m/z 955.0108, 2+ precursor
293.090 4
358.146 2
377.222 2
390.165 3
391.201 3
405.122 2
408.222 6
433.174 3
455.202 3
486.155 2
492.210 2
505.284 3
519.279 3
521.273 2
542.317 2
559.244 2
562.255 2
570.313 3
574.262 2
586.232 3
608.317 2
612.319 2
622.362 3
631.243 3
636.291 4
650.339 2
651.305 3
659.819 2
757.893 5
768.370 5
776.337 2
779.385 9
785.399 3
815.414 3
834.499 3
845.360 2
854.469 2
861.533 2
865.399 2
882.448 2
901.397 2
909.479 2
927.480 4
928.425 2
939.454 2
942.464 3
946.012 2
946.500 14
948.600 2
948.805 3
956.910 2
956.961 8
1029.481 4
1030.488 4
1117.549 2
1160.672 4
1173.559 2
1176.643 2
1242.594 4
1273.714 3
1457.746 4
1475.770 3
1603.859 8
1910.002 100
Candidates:
1. GFTKSDNPDLLVNIFTK | good
Mods: none
Theoretical neutral mass: 1907.9993 Da
Backbone bonds with an ion: 7 of 16
Taxon: Flavobacterium johnsoniae
Peak labels:
377.222 y3-H2O
521.273 b5
622.362 y5
636.291 b6
757.893 b14²⁺
834.499 y7
946.012 precursor-H2O²⁺
946.500 precursor-NH3²⁺
1273.714 y11
1457.746 y13-H2O
1475.770 y13
1603.859 y14

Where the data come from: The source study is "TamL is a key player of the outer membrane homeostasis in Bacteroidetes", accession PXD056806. The origin of the sample is Flavobacterium johnsoniae. Conditions of this sample: medium: CYE medium. Cleaved with trypsin. Data acquired on timsTOF Pro.